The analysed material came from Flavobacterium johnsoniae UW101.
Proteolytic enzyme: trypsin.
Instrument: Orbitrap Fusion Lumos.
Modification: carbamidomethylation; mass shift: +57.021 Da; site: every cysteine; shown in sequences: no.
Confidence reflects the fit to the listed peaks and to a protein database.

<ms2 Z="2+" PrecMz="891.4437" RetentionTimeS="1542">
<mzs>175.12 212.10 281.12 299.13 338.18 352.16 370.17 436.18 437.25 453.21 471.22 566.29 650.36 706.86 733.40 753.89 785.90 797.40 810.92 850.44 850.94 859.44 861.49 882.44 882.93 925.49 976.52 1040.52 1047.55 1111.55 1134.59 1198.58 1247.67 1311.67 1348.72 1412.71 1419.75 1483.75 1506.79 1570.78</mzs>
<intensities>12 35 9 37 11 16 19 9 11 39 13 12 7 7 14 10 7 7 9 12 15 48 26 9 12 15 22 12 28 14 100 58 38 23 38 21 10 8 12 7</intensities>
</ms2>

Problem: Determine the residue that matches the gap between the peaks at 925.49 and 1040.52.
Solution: gap=115.03; residue=aspartate (D); residue mass=115.03

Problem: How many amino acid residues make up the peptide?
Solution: Number of residues: 16.

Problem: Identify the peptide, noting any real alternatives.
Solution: PNSATISADKM(+15.99)NVVYR (very strong)

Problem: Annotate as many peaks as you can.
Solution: y1 at 175.12 | b2 at 212.10 | b3-H2O at 281.12 | b3 at 299.13 | y2 at 338.18 | b4-H2O at 352.16 | b4 at 370.17 | y3 at 437.25 | b5-H2O at 453.21 | b5 at 471.22 | b6-H2O at 566.29 | y5 at 650.36 | y12 2+ at 706.86 | y6-CH4SO at 733.40 | y14-CH4SO 2+ at 753.89 | y14 2+ at 785.90 | y6 at 797.40 | prec-CH4SO 2+ at 859.44 | y7-CH4SO at 861.49 | prec-H2O 2+ at 882.44 | prec-NH3 2+ at 882.93 | y7 at 925.49 | y8-CH4SO at 976.52 | y8 at 1040.52 | y9-CH4SO at 1047.55 | y9 at 1111.55 | y10-CH4SO at 1134.59 | y10 at 1198.58 | y11-CH4SO at 1247.67 | y11 at 1311.67 | y12-CH4SO at 1348.72 | y12 at 1412.71 | y13-CH4SO at 1419.75 | y13 at 1483.75 | y14-CH4SO at 1506.79 | y14 at 1570.78

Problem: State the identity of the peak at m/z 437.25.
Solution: That peak, m/z 437.25, is y3: the last 3 residues (VYR), charge 1+.

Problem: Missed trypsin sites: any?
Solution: Count: 1. Location: after K10.

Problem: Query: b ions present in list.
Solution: b2, b3, b4 and b5.